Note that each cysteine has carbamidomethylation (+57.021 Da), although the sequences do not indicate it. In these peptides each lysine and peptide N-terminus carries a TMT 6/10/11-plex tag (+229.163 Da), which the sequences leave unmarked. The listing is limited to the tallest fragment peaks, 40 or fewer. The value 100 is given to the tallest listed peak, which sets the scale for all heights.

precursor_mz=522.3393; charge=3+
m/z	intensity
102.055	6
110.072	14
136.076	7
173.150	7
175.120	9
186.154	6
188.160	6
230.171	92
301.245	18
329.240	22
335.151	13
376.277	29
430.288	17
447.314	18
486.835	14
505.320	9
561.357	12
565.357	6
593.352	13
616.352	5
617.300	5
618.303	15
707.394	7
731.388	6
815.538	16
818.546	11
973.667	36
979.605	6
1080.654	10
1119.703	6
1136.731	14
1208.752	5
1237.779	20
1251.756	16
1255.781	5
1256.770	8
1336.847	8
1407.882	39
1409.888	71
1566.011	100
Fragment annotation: 376.277 y1 +K | 447.314 y2 +A | 486.835 y5(2+) +PAK | 329.240 b1 +V | 430.288 b2 +T | 593.352 b3 +Y | 301.245 a1 | 565.357 a3 | 136.076 Y immonium | 230.171 whole tag
Best match: VTYPAKAK
Chance of being right: 0.99
Modifications: only the fixed ones | Calculated monoisotopic mass: 1563.9957 Da | Precursor mass error: +0.2 ppm | Bond coverage: 5 of 7 | Species: Homo sapiens | Neutral mass: 1563.996 Da | Residues whose order the peaks leave open: P4-K6

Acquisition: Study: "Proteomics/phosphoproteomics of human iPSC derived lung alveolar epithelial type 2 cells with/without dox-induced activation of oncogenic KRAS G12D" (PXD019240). The sample analysed here came from Homo sapiens. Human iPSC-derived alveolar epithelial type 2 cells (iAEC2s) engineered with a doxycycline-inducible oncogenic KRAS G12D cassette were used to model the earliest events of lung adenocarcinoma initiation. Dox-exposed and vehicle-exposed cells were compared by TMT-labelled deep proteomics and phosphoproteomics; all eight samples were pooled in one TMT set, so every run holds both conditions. Recorded for this sample: strain: iPSC line with NKX2-1 GFP and SFTPC tdTomato reporters; material: iPSC-derived alveolar epithelial type 2 cells; genotype: doxycycline-inducible KRAS G12D in AAVS1; extract: whole proteome; tmt mix: doxycycline vs vehicle. Proteolysis: trypsin. The experiment used Q Exactive HF-X as its mass spectrometer. Fragment m/z values are singly charged equivalents where a charge could be assigned, and as recorded otherwise.